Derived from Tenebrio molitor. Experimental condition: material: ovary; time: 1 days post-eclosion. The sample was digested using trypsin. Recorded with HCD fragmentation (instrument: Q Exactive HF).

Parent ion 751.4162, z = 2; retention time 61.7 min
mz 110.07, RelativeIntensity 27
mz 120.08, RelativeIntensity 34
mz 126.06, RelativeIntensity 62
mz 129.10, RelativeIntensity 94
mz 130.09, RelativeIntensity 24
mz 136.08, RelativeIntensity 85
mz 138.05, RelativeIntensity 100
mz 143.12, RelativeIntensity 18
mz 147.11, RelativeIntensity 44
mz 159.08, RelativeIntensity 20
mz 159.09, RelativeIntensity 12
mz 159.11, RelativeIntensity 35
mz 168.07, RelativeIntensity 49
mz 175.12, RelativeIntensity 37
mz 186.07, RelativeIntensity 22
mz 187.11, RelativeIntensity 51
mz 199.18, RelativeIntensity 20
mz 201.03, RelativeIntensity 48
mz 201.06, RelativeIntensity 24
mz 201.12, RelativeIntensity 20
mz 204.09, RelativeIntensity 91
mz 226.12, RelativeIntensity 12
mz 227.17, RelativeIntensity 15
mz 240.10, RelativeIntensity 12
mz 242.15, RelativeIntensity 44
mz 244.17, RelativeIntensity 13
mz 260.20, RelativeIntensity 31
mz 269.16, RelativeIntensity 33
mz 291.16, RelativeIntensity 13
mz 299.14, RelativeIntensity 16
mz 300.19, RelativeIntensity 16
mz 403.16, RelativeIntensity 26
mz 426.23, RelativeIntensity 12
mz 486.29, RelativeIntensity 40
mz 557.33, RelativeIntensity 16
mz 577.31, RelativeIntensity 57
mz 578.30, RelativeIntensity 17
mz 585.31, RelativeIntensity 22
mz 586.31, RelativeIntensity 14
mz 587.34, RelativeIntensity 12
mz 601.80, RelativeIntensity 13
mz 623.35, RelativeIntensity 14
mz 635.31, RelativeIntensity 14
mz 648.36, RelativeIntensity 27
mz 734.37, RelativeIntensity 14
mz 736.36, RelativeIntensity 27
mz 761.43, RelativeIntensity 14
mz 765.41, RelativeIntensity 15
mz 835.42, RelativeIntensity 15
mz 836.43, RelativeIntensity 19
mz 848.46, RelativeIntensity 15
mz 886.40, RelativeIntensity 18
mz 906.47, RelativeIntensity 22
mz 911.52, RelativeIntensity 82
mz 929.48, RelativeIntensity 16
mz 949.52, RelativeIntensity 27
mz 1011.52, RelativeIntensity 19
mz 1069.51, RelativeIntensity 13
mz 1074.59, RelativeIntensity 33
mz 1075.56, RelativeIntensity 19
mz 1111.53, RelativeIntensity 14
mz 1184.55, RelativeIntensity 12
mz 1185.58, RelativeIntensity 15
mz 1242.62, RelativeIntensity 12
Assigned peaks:
y1-H2O: 129.10
y1-NH3: 130.09
imm(Y): 136.08
y1: 147.11
a2: 159.11
b2: 187.11
y2: 260.20
b3: 300.19
int. PEKA: 426.23
y4: 486.29
y5: 557.33
y8: 911.52
y9: 1074.59
Proposed peptide: SVLQYPEKAPEIK (very strong)
Theoretical neutral mass: 1500.8188 Da; Precursor mass error: -0.6 ppm; Matched intensity: 31%; Cleavages seen: 8 of 12; Measured neutral mass: 1500.818 Da; Order taken from the database: S1-V2, P6-K8, P10-E11